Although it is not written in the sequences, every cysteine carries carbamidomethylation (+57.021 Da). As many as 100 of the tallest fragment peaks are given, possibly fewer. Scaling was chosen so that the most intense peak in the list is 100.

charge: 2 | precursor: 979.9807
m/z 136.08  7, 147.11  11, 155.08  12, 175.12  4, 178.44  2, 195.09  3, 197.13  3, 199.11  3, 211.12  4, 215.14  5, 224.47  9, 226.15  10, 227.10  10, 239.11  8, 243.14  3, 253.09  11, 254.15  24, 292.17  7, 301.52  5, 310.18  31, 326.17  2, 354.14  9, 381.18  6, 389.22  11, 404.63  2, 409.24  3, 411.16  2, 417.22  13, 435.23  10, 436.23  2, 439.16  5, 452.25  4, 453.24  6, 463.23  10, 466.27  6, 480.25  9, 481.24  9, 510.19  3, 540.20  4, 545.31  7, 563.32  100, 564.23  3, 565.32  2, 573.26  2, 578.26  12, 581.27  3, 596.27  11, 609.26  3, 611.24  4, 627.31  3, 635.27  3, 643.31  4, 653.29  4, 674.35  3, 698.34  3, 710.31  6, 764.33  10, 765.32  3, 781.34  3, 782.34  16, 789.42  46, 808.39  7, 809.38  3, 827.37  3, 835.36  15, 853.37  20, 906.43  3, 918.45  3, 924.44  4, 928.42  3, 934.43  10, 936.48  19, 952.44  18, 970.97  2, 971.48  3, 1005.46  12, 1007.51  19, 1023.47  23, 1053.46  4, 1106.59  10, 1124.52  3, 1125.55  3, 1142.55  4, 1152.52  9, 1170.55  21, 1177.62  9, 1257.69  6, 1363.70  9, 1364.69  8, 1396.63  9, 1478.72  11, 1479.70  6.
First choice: ELTHDGEAVAFPEPGVYK (0.99)
Calculated monoisotopic mass: 1957.9422 Da
Backbone bonds with an ion: 15 of 17
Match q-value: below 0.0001
Observed mass: 1957.947 Da
Residues whose order the peaks leave open: E1-L2, P12-E13
Matched peaks:
imm. Y	136.08
y1	147.11
int PG	155.08
int PE-CO	199.11
int TH-CO	211.12
a2	215.14
int PE	227.10
int TH	239.11
b2	243.14
int HD	253.09
int PGV	254.15
y2-H2O	292.17
y2	310.18
b3-H2O	326.17
int THD	354.14
int PEPG	381.18
int AVAF	389.22
y3	409.24
int HDGE	439.16
a4	453.24
b4-H2O	463.23
y4	466.27
int PEPGV	480.25
b4	481.24
y5	563.32
b5-H2O	578.26
b5	596.27
b6-H2O	635.27
int PEPGVY	643.31
b6	653.29
y6-H2O	674.35
b7-H2O	764.33
b7	782.34
y7	789.42
y15²⁺	808.39
b8-H2O	835.36
b8	853.37
a9	924.44
b9-H2O	934.43
y8	936.48
b9	952.44
precursor-H2O²⁺	970.97
precursor-H2O²⁺ isotope	971.48
b10-H2O	1005.46
y9	1007.51
b10	1023.47
y10	1106.59
a11	1142.55
b11-H2O	1152.52
b11	1170.55
y11	1177.62
y13	1363.70
b13	1396.63
y14	1478.72

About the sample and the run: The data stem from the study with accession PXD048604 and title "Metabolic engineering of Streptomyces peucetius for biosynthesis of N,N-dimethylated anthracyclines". The sample was sourced from Streptomyces peucetius subsp. caesius. enzyme=trypsin. The instrument in this experiment was Q Exactive HF; ions were fragmented by HCD.